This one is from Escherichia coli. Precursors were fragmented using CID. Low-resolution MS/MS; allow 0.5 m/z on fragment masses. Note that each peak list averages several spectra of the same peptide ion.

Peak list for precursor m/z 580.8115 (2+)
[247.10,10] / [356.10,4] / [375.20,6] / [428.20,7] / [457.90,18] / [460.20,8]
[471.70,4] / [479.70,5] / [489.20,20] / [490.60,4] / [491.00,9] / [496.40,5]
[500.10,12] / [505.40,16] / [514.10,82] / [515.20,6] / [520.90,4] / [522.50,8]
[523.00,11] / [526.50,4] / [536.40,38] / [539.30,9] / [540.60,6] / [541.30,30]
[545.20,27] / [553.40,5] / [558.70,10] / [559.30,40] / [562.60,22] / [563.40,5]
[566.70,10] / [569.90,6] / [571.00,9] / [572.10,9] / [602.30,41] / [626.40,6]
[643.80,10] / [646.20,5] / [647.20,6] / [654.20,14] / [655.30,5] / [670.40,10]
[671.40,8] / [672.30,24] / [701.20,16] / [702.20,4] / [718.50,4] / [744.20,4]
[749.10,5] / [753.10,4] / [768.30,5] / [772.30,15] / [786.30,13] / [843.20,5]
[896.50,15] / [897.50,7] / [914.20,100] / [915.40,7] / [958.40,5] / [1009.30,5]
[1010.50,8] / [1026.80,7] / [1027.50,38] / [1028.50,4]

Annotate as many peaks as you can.
247.10 [y2 +ID] | 375.20 [y4 +GA] | 489.20 [y5 +N] | 602.30 [y6 +L] | 701.20 [y7 +V] | 460.20 [b5] | 559.30 [b6 +V] | 672.30 [b7 +L] | 786.30 [b8 +N] | 843.20 [b9 +G] | 914.20 [b10 +A] | 1027.50 [b11 +I] | 541.30 [b6-H2O] | 654.20 [b7-H2O] | 768.30 [b8-H2O] | 896.50 [b10-H2O] | 1010.50 [b11-NH3] | 655.30 [b7-H2O 13C] | 702.20 [y7 13C] | 1028.50 [b11 13C]

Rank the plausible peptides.
  LTGSTVLNGAID 99%

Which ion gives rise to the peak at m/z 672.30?
m/z 672.30 is due to b7, that is, the first 7 residues (LTGSTVL), charge 1+.

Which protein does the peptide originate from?
Antigen 43 (flu, P39180), residues 540 to 551.

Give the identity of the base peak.
For m/z 914.20, the assignment is b10: the first 10 residues (LTGSTVLNGA), charge 1+.

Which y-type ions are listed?
y2, y4, y5, y6 and y7.